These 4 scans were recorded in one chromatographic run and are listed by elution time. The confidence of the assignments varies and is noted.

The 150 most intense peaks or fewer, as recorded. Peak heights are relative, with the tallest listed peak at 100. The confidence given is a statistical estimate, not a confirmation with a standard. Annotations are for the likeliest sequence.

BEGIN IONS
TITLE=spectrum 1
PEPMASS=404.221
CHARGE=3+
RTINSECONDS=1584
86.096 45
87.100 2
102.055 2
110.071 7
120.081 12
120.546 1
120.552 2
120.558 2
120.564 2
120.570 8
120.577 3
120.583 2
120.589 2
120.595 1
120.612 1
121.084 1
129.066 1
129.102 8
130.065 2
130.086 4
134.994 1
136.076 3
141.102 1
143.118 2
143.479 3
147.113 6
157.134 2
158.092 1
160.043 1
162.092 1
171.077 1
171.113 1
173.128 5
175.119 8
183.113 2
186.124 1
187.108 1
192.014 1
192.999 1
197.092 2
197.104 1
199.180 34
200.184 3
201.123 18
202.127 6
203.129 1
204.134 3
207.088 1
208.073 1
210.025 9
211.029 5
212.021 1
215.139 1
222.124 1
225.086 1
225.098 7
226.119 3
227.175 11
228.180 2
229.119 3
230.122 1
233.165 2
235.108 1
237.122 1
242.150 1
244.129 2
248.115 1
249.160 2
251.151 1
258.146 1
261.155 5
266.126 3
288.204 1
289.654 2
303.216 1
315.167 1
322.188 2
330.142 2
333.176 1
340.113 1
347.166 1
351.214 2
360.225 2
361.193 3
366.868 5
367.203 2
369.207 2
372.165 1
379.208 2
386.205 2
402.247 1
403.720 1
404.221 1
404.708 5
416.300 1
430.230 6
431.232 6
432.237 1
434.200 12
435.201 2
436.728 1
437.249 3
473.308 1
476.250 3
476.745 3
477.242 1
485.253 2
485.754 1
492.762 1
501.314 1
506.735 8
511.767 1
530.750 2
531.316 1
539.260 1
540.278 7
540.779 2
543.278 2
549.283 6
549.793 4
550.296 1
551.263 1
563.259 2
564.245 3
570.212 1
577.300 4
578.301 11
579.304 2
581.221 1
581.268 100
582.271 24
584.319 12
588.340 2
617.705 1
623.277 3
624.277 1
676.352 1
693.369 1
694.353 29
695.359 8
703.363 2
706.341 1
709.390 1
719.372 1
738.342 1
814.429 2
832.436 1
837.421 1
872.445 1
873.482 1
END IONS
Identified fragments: no assignments
Putative peptide: not identified

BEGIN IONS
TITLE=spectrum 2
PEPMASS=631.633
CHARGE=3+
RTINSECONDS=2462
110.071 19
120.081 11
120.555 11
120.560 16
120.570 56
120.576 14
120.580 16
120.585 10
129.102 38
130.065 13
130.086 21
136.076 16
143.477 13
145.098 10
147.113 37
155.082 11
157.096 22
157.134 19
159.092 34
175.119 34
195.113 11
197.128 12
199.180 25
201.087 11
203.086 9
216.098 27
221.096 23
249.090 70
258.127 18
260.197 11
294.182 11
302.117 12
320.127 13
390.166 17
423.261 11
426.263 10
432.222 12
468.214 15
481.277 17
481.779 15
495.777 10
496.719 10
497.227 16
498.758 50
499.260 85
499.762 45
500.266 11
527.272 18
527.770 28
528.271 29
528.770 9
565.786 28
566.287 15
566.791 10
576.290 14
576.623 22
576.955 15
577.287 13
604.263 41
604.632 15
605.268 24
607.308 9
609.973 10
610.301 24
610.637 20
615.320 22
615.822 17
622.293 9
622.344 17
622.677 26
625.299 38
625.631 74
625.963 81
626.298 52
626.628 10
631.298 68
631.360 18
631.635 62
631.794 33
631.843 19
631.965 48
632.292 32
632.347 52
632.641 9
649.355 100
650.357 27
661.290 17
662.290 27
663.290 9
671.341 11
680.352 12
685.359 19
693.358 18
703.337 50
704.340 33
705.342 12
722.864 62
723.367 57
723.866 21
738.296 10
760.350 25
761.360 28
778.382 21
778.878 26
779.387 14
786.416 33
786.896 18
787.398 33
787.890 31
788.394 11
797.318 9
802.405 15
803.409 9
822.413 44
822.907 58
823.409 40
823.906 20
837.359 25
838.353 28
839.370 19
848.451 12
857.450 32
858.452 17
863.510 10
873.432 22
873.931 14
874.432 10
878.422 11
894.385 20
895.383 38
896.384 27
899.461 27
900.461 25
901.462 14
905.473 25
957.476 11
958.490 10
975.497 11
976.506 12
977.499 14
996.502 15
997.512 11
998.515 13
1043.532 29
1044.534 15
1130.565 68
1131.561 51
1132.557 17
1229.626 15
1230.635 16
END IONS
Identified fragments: [(147.113, "y1 +K"), (260.197, "y2 +I"), (423.261, "y3 +Y"), (649.355, "y5 +PE"), (786.416, "y6 +H"), (857.450, "y7 +A"), (1043.532, "y8 +W"), (1130.565, "y9 +S"), (565.786, "y9²⁺"), (1229.626, "y10 +V"), (615.320, "y10²⁺"), (722.864, "y12²⁺ +SQ"), (822.907, "y14²⁺ +AQ[Deamidated]"), (873.432, "y15²⁺ +T"), (249.090, "b2 +M[Oxidation]T"), (320.127, "b3 +A"), (129.102, "y1-H2O"), (130.086, "y1-NH3"), (778.382, "y13-H2O²⁺"), (778.878, "y13-NH3²⁺"), (302.117, "b3-H2O"), (662.290, "b12-H2O²⁺"), (221.096, "a2"), (610.301, "precursor-CH4SO³⁺"), (625.631, "precursor-H2O³⁺"), (631.635, "precursor³⁺"), (390.166, "int. PEY"), (110.071, "Imm-H"), (136.076, "Imm-Y"), (159.092, "Imm-W"), (566.287, "y9²⁺ 13C"), (566.791, "y9²⁺ 13C2"), (610.637, "precursor-CH4SO³⁺ 13C"), (615.822, "y10²⁺ 13C"), (625.963, "precursor-H2O³⁺ 13C"), (626.298, "precursor-H2O³⁺ 13C2"), (626.628, "precursor-H2O³⁺ 13C3"), (631.965, "precursor³⁺ 13C"), (650.357, "y5 13C"), (723.367, "y12²⁺ 13C"), (723.866, "y12²⁺ 13C2"), (779.387, "y13-NH3²⁺ 13C"), (823.409, "y14²⁺ 13C"), (823.906, "y14²⁺ 13C2"), (858.452, "y7 13C"), (873.931, "y15²⁺ 13C"), (874.432, "y15²⁺ 13C2"), (1044.534, "y8 13C"), (1131.561, "y9 13C"), (1132.557, "y9 13C2"), (1230.635, "y10 13C")]
Putative peptide: M[Oxidation]TAQ[Deamidated]SQVSWAHPEYIK
Conf.: 0.90
Monoisotopic mass: 1891.8774 Da
Bond coverage: 13 of 15
Protein match: Zinc finger protein sdc-3 (sdc-3, P34706)
Protein positions: 1964-1979

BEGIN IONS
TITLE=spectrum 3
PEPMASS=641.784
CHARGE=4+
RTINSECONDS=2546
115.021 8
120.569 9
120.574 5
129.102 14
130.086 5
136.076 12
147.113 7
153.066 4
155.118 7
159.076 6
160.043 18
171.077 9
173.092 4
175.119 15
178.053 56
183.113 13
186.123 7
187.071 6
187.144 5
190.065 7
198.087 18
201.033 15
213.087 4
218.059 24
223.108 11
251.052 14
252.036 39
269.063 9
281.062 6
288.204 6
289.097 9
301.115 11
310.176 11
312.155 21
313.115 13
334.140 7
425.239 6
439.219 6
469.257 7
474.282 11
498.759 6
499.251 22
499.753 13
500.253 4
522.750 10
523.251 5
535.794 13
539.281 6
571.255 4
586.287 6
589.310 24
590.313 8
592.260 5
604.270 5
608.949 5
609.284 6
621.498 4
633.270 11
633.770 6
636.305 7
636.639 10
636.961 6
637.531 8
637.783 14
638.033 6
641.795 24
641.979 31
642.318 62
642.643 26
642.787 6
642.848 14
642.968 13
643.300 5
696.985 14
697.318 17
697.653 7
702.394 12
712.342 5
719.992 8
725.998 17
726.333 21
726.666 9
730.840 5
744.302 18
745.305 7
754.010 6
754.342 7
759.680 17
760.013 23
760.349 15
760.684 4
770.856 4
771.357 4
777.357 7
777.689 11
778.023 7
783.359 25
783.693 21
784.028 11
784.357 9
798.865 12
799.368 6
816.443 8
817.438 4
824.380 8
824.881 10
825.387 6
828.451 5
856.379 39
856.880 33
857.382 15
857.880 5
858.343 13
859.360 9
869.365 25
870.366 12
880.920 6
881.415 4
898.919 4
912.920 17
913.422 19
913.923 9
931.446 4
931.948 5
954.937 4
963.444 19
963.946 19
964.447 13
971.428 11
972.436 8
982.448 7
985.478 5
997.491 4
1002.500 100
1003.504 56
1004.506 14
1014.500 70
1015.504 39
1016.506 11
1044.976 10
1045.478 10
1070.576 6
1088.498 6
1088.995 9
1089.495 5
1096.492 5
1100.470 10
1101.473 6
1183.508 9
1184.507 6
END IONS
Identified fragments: [(175.119, "y1 +R"), (469.257, "y3 +FF"), (712.342, "y5 +QD"), (522.750, "y8²⁺ +GKM[Oxidation]"), (798.865, "y14²⁺"), (218.059, "b2 +GC[Carbamidomethyl]"), (289.097, "b3 +A"), (571.255, "y9-H2O²⁺"), (190.065, "a2"), (637.531, "precursor-NH3⁴⁺"), (136.076, "Imm-Y"), (523.251, "y8²⁺ 13C"), (637.783, "precursor-NH3⁴⁺ 13C"), (638.033, "precursor-NH3⁴⁺ 13C2"), (799.368, "y14²⁺ 13C")]
Putative peptide: GC[Carbamidomethyl]ATSYTLNGHAATN[Deamidated]GKM[Oxidation]QDFFR
Conf.: 0.55
Alternatives: GC[Carbamidomethyl]ATSYTLN[Deamidated]GHAATNGKM[Oxidation]QDFFR (confidence 0.05); other (confidence 0.40)
The site of the modification is ambiguous.

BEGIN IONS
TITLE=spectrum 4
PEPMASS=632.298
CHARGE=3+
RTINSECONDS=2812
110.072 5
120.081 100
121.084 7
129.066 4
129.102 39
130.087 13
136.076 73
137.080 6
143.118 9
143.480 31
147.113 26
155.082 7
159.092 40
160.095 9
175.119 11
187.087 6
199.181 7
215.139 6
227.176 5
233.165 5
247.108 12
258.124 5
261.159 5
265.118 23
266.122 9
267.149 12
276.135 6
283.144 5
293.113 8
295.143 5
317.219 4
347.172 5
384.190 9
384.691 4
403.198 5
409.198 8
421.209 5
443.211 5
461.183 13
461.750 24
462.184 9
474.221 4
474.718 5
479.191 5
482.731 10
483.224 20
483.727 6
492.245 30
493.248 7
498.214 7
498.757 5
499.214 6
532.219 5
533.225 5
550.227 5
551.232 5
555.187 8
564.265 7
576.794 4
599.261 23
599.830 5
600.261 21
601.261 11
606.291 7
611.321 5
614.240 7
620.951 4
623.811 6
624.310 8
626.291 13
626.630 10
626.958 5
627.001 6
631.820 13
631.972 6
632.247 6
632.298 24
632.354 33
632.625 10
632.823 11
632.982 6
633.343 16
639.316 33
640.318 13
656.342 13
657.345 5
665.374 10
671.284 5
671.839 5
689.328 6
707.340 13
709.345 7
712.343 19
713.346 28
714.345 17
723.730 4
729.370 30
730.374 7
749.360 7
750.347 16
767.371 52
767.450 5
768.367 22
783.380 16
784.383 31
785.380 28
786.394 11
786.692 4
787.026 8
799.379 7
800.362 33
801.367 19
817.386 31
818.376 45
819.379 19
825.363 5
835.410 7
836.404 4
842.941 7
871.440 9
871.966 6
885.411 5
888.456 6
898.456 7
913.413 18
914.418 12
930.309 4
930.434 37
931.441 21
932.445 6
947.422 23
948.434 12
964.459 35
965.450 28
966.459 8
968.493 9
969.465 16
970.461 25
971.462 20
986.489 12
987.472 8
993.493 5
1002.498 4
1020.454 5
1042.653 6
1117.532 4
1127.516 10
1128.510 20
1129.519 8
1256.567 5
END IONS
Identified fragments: [(147.113, "y1 +K"), (317.219, "y3 +AV"), (606.291, "y5 +C[Carbamidomethyl]E"), (707.340, "y6 +T"), (818.376, "y7 +Q[Ammonia-loss]"), (965.450, "y8 +F"), (483.224, "y8²⁺"), (1128.510, "y9 +Y"), (1256.567, "y10 +Q"), (421.209, "b3 +KYE"), (492.245, "b4 +A"), (639.316, "b5 +F"), (767.371, "b6 +Q"), (384.190, "b6²⁺"), (930.434, "b7 +Y"), (825.363, "b13²⁺"), (129.102, "y1-H2O"), (130.087, "y1-NH3"), (689.328, "y6-H2O"), (800.362, "y7-H2O"), (947.422, "y8-H2O"), (474.221, "y8-H2O²⁺"), (474.718, "y8-NH3²⁺"), (403.198, "b3-H2O"), (749.360, "b6-H2O"), (750.347, "b6-NH3"), (913.413, "b7-NH3"), (611.321, "a5"), (626.291, "precursor-H2O³⁺"), (632.298, "precursor³⁺"), (265.118, "int. YE-CO"), (276.135, "int. FQ"), (293.113, "int. YE"), (347.172, "int. AFQ"), (550.227, "int. QYFQ[Ammonia-loss]"), (120.081, "Imm-F"), (136.076, "Imm-Y"), (121.084, "Imm-F 13C"), (137.080, "Imm-Y 13C"), (266.122, "int. YE-CO 13C"), (384.691, "b6²⁺ 13C"), (483.727, "y8²⁺ 13C"), (493.248, "b4 13C"), (626.630, "precursor-H2O³⁺ 13C"), (640.318, "b5 13C"), (768.367, "b6 13C"), (801.367, "y7-H2O 13C"), (819.379, "y7 13C"), (914.418, "b7-NH3 13C"), (931.441, "b7 13C"), (932.445, "b7 13C2"), (948.434, "y8-H2O 13C"), (966.459, "y8 13C"), (1129.519, "y9 13C")]
Putative peptide: KYEAFQYFQ[Ammonia-loss]TC[Carbamidomethyl]EAVK
Conf.: 0.40
Alternatives: other (confidence 0.60)

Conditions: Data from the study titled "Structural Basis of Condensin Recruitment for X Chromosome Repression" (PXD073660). The sample was taken from Caenorhabditis elegans. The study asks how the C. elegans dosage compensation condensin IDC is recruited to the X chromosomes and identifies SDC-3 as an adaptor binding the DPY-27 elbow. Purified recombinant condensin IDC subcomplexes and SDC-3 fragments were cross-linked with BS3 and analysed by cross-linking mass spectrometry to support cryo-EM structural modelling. Recombinant proteins cross-linked with 0.5 mM BS3, cross-linked bands excised from SDS-PAGE, in-gel trypsin digest; Vanquish Neo with 50 cm µPAC Neo column, 60 min gradient; Orbitrap Ascend DDA, stepped HCD. The proteins were cleaved with trypsin. Data acquired on Orbitrap Ascend.